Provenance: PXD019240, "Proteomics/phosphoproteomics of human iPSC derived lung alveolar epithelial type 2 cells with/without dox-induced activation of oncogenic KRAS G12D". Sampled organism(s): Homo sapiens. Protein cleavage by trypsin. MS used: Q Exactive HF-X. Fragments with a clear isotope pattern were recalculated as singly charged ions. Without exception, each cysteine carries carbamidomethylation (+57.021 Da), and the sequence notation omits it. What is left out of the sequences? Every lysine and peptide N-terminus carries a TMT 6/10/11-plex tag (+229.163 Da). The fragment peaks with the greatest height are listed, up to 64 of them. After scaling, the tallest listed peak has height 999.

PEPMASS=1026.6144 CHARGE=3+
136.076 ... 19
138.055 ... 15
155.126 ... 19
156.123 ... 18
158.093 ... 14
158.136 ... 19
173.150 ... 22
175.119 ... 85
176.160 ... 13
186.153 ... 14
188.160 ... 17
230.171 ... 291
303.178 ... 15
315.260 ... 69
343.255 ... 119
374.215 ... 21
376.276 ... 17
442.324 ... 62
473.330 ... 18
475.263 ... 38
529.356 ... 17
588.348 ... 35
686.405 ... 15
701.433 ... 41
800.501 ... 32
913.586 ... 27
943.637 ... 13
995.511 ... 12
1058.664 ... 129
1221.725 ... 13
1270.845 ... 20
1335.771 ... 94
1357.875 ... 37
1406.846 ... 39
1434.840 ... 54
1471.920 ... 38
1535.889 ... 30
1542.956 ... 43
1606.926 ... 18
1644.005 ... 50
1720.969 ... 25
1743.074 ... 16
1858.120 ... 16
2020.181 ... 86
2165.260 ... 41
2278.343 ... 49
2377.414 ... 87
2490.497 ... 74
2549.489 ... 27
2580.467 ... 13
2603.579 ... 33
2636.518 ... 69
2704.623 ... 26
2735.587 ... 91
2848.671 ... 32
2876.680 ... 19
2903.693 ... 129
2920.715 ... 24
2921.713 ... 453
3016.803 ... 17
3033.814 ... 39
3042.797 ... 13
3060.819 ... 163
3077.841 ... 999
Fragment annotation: y1 = 175.119, y3 = 303.178, y4 = 374.215, y5 = 475.263, y6 = 588.348, y7 = 701.433, y8 = 800.501, y9 = 913.586, y10 = 1270.845, y11 = 1357.875, y12 = 1471.920, y13 = 1542.956, y14 = 1644.005, y15 = 1743.074, y17 = 2020.181, y20 = 2549.489, y21 = 2636.518, y22 = 2735.587, b1 = 343.255, b2 = 442.324, b3 = 529.356, b5 = 943.637, b6 = 1058.664, b7 = 1221.725, b8 = 1335.771, b9 = 1434.840, b10 = 1535.889, b11 = 1606.926, b12 = 1720.969, b14 = 2165.260, b15 = 2278.343, b16 = 2377.414, b17 = 2490.497, b18 = 2603.579, b19 = 2704.623, y1-17 = 158.093, a1 = 315.260, a9 = 1406.846, prec = 3077.841, immonium Y = 136.076, intact tag = 230.171
Top candidate: IVSGKDYNVTANSKLVIITAGAR, 99%
Modified residues: only the fixed ones
Formula: C129[13C]12H240N33[15N]3O39
Monoisotopic mass: 3076.8217 Da
Precursor error: -0.1 ppm
Share of listed intensity explained: 73%
Bond coverage: 20 of 22
Protein: L-lactate dehydrogenase A chain (LDHA, P00338)
Organism: Homo sapiens